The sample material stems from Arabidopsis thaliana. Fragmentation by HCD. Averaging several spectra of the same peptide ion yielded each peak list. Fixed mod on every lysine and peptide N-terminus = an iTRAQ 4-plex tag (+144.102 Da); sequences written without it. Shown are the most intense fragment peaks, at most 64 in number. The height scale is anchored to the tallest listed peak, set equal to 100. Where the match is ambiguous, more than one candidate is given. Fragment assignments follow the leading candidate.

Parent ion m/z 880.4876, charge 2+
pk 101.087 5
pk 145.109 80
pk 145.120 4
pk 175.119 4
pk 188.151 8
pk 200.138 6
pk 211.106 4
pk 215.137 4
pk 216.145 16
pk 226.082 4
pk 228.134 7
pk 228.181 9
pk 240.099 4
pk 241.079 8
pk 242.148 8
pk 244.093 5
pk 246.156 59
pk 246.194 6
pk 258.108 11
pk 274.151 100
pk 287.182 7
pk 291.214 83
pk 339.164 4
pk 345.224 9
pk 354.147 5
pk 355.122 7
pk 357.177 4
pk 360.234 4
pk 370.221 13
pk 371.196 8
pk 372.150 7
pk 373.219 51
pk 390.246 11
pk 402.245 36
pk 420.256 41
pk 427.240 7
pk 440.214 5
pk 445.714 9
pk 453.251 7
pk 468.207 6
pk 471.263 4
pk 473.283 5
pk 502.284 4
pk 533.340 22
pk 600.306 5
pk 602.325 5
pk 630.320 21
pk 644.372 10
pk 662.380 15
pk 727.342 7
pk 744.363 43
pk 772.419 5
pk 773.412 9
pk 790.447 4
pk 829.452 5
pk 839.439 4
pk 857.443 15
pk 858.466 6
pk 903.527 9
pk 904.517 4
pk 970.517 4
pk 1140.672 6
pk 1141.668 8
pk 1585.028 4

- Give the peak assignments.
  291.214 y1 | 420.256 y2 | 533.340 y3 | 662.380 y4 | 790.447 y5 | 903.527 y6 | 274.151 b1 | 373.219 b2 | 630.320 b4 | 744.363 b5 | 857.443 b6 | 402.245 y2-H2O | 644.372 y4-H2O | 773.412 y5-NH3 | 727.342 b5-NH3 | 839.439 b6-H2O | 246.156 a1 | 345.224 a2 | 473.283 a3 | 602.325 a4 | 829.452 a6 | 200.138 int(VQ-CO) | 226.082 int(EN-H2O) | 228.134 int(VQ) | 240.099 int(QE-H2O) | 242.148 int(LQ) | 244.093 int(EN) | 258.108 int(QE) | 339.164 int(VQE-H2O) | 357.177 int(VQE) | 371.196 int(LQE) | 372.150 int(QEN) | 145.109 whole tag | 904.517 y6+i

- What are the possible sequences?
  EVQENILQEIEK
Confidence: 99%
Other candidates: none

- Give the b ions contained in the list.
  b1, b2, b4, b5 and b6.

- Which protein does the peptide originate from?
  Alpha-amylase 3, chloroplastic (AMY3, Q94A41), residues 443 to 454.